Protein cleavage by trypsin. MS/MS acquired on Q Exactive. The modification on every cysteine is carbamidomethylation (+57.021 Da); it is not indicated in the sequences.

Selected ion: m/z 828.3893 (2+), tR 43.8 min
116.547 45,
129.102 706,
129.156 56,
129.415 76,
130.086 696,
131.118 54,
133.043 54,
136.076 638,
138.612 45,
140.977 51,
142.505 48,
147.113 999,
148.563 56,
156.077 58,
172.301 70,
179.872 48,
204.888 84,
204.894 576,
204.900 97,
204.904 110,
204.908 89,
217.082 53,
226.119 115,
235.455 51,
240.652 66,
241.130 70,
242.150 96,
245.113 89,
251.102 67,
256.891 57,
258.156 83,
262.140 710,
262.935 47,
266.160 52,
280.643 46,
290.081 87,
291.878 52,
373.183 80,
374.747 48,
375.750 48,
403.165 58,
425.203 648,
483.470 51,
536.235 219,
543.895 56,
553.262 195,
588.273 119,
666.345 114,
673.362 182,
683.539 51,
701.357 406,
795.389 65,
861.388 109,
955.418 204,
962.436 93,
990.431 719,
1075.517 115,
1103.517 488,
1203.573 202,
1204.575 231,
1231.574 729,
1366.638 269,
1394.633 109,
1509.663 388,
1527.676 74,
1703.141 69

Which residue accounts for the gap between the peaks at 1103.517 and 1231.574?
Here the gap is 128.057, a match for glutamine (Q) with its residue mass of 128.059.

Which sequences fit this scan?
{"TRDSQICELQYDK": 0.99}

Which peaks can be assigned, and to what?
y1 at 147.113, y2 at 262.140, y3 at 425.203, y4 at 553.262, y5 at 666.345, y6 at 795.389, y7 at 955.418, b2 at 258.156, b3 at 373.183, b5 at 588.273, b6 at 701.357, b7 at 861.388, b8 at 990.431, b9 at 1103.517, b10 at 1231.574, b11 at 1394.633, b12 at 1509.663, y1-H2O at 129.102, y1-NH3 at 130.086, y2-NH3 at 245.113, y4-NH3 at 536.235, b2-NH3 at 241.130, a6 at 673.362, a8 at 962.436, a9 at 1075.517, a10 at 1203.573, a11 at 1366.638, int QI at 242.150, int CE at 290.081, int ICE at 403.165, imm. C(cam) at 133.043, imm. Y at 136.076, a10 M+1 at 1204.575

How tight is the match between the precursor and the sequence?
Using the theoretical m/z of 828.3883, one obtains an error of +1.2 ppm.

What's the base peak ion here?
The peak at m/z 147.113 is assigned to y1, which represents the last residue (K), charge 1+.

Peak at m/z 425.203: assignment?
The peak at m/z 425.203 is y3: the last 3 residues (YDK), charge 1+.